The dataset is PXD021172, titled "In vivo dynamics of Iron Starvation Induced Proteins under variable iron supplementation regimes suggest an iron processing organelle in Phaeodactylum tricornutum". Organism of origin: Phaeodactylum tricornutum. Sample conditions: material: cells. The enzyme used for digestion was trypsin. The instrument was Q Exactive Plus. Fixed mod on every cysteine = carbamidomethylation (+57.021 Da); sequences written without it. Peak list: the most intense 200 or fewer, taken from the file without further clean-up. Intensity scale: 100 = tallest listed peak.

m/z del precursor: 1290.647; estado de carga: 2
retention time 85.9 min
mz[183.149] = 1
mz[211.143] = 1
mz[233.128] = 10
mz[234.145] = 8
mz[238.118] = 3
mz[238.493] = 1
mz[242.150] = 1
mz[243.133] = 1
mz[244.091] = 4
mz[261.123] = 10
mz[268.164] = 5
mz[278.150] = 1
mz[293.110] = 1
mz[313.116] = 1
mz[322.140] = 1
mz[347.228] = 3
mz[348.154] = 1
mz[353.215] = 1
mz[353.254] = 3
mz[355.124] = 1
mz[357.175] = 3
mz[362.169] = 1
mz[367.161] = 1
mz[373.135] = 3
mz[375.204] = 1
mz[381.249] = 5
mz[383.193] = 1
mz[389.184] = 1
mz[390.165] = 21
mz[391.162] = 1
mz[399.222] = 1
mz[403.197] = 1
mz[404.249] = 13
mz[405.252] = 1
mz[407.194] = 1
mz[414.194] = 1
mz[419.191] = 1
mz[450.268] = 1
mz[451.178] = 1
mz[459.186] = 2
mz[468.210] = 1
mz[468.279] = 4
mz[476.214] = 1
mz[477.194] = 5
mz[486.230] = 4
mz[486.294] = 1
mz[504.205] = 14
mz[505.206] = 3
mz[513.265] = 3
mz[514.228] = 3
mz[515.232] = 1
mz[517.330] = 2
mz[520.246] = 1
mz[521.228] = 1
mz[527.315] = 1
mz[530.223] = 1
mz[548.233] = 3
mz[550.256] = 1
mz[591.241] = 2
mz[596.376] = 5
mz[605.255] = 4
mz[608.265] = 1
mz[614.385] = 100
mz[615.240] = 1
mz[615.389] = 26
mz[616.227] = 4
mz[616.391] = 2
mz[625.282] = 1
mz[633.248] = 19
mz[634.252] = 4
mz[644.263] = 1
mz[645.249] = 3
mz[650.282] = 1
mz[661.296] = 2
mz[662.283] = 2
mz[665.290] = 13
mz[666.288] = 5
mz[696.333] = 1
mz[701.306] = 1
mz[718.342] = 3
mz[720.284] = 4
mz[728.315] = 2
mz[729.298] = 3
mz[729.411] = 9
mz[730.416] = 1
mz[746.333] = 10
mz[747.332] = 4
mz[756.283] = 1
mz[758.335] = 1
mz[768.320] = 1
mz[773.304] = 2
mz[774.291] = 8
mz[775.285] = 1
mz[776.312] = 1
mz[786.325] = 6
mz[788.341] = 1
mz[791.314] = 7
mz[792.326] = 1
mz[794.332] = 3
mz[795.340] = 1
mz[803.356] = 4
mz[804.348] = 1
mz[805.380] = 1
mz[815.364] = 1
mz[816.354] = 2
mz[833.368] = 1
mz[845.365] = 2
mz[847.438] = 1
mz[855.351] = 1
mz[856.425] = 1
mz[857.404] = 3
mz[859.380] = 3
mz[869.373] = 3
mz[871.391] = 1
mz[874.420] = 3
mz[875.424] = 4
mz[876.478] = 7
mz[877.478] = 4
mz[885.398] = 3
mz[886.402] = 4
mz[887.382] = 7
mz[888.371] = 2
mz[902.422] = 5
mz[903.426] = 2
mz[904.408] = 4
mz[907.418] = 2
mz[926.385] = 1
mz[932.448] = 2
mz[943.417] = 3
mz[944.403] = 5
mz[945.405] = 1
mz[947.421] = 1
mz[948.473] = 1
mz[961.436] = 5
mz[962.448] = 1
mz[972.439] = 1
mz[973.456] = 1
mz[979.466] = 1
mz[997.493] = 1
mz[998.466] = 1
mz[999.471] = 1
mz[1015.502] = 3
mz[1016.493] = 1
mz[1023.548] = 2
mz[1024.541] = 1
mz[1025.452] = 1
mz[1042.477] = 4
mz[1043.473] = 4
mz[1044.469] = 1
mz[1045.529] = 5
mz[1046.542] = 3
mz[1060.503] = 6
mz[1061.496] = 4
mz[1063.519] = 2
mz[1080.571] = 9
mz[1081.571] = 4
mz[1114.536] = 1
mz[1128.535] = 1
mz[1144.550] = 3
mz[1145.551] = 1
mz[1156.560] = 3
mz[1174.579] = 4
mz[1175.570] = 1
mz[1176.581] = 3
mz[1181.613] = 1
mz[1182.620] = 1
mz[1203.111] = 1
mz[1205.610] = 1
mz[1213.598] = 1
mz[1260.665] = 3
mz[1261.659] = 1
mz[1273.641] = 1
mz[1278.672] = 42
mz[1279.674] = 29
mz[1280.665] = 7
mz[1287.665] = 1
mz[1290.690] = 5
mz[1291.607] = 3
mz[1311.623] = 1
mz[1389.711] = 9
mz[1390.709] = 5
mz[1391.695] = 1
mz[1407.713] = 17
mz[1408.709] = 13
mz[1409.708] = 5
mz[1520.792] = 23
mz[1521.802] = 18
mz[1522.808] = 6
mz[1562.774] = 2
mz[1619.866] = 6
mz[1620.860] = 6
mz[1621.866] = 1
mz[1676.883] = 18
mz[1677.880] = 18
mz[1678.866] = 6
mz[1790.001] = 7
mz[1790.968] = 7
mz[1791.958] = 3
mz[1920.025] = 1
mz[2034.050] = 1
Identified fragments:
183.149 → int PL-CO
211.143 → int PL
233.128 → int PY-CO
234.145 → y2
238.118 → b3-H2O
243.133 → int EL
244.091 → int EN
261.123 → int PY
268.164 → int PLG
293.110 → int YE
347.228 → y3
348.154 → int SPY
355.124 → int ENE-H2O
357.175 → int NEL
373.135 → int ENE
381.249 → int PLGL
383.193 → int DPLG
390.165 → int PYE
399.222 → int ELGV
403.197 → int PTGF
404.249 → y4
405.252 → y4 isotope
419.191 → b4
468.279 → int PLGLS
477.194 → int SPYE
504.205 → int PYEN
505.206 → int PYEN isotope
517.330 → y5
530.223 → b5-H2O
548.233 → b5
596.376 → y6-H2O
614.385 → y6
615.389 → y6 isotope
616.391 → y6 2nd isotope
633.248 → int PYENE
634.252 → int PYENE isotope
644.263 → b6-H2O
645.249 → b6-NH3
662.283 → b6
665.290 → int PTGFFD
666.288 → int PTGFFD isotope
729.411 → y7
730.416 → y7 isotope
746.333 → int PYENEL
747.332 → int PYENEL isotope
773.304 → b7-H2O
774.291 → b7-NH3
791.314 → b7
876.478 → y8
877.478 → y8 isotope
886.402 → b8-H2O
887.382 → b8-NH3
904.408 → b8
943.417 → b9-H2O
944.403 → b9-NH3
945.405 → b9-NH3 isotope
961.436 → b9
962.448 → b9 isotope
1023.548 → y9
1042.477 → b10-H2O
1043.473 → b10-NH3
1044.469 → b10-NH3 isotope
1060.503 → b10
1080.571 → y10
1081.571 → y10 isotope
1156.560 → b11-NH3
1181.613 → y11
1182.620 → y11 isotope
1203.111 → y22-NH3^2+
1260.665 → y12-H2O
1261.659 → y12-H2O isotope
1278.672 → y12
1279.674 → y12 isotope
1389.711 → y13-H2O
1390.709 → y13-H2O isotope
1407.713 → y13
1408.709 → y13 isotope
1409.708 → y13 2nd isotope
1520.792 → y14
1521.802 → y14 isotope
1522.808 → y14 2nd isotope
1619.866 → y15
1620.860 → y15 isotope
1621.866 → y15 2nd isotope
1676.883 → y16
1677.880 → y16 isotope
Assignment: ASPYENELGVIEPTGFFDPLGLSK
Reliability: near certain
Molecular formula: C119H178N26O38
Share of listed intensity explained: 75%
Bonds covered: 19 of 23
Protein: Protein fucoxanthin chlorophyll a/c protein (PTTT1_LOCUS22645, A0A8J9S671)
Location: 30-53
Residues whose order the peaks leave open: A1-Y4, S23-K24